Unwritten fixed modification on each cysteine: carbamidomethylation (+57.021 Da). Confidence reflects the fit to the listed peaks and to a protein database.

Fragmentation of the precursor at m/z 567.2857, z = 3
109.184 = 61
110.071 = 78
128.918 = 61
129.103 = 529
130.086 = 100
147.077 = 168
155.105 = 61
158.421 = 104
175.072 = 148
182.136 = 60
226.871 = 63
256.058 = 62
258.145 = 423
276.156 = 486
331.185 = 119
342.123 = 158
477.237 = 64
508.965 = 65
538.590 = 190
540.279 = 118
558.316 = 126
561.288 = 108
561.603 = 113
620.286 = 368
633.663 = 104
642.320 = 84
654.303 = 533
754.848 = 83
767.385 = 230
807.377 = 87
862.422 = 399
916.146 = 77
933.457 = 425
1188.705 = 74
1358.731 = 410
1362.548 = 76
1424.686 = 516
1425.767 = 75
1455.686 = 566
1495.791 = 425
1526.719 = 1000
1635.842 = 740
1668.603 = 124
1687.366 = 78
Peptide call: M[Oxidation]GHAGAIIAGGKGTADEK
Conf.: 90%
PTMs: oxidation on M1
Calculated monoisotopic mass: 1698.8359 Da
Explained intensity: 53%
Backbone bonds with an ion: 7 of 17
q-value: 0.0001
From protein: Succinate--CoA ligase [ADP-forming] subunit alpha (sucD, P0AGF1)
Neutral mass: 1698.835 Da
Peaks accounted for:
m/z 654.303: b7
m/z 129.103: y1-H2O
m/z 1424.686: b16
m/z 276.156: y2
m/z 933.457: y10
m/z 1495.791: y16
m/z 258.145: y2-H2O
m/z 1358.731: y15
m/z 862.422: y9
m/z 620.286: y6
m/z 767.385: b8
m/z 342.123: b3
m/z 561.603: p-NH3(3+)
m/z 561.288: p-H2O(3+)
m/z 130.086: y1-NH3
m/z 110.071: imm H

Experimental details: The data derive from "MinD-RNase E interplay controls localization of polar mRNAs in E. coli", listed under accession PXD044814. The specimen is from Escherichia coli. Recorded for this sample: strain: chi1488 (minicell-producing); material: minicells (cell poles); extract: anti-GFP pull-down of MS2-GFP-bound RNA, on-bead tryptic digest. Proteolysis was carried out with trypsin. These spectra were measured on Q Exactive Plus. The software merged each recognised isotope cluster into one peak at charge 1.